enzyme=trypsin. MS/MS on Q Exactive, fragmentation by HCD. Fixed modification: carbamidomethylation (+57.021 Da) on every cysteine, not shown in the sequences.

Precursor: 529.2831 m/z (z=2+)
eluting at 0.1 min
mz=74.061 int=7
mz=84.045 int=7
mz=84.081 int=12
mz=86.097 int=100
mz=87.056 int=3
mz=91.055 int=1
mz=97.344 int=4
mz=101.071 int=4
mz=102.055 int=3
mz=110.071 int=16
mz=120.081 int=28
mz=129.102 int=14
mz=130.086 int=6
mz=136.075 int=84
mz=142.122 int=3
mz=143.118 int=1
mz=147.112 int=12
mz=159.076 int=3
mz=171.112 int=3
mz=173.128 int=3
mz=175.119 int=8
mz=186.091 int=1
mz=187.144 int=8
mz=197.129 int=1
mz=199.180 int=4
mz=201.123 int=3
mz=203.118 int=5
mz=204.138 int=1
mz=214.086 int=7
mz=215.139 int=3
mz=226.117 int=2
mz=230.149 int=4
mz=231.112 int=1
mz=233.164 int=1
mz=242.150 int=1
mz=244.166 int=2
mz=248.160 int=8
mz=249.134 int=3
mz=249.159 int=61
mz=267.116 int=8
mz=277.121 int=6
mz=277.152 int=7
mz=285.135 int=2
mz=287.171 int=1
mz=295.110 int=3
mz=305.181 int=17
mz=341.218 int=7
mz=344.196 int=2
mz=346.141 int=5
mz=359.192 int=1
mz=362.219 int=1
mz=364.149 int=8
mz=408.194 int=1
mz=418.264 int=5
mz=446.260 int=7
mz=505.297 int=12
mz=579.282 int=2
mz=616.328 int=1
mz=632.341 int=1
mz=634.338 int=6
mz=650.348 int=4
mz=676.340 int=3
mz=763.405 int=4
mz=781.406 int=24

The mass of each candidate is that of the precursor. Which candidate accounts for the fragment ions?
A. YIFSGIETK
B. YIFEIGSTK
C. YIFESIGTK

C, peptide YIFESIGTK.

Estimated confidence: 0.99
Assignments:
| m/z | ion |
|---|---|
| 74.061 | imm T |
| 84.045 | imm E-H2O |
| 84.081 | imm K-NH3 |
| 86.097 | imm L/I |
| 102.055 | imm E |
| 120.081 | imm F |
| 129.102 | y1-H2O+ |
| 130.086 | y1-NH3+ |
| 136.075 | imm Y |
| 143.118 | int. IG-CO |
| 147.112 | y1+ |
| 159.076 | int. GT |
| 171.112 | int. IG |
| 201.123 | y4-NH3++ |
| 230.149 | y2-H2O+ |
| 248.160 | y2+ |
| 249.159 | a2+ |
| 277.152 | b2+ |
| 287.171 | y3-H2O+ |
| 305.181 | y3+ |
| 346.141 | int. FES-H2O |
| 359.192 | int. SIGT |
| 364.149 | int. FES |
| 418.264 | y4+ |
| 505.297 | y5+ |
| 616.328 | y6-H2O+ |
| 634.338 | y6+ |
| 781.406 | y7+ |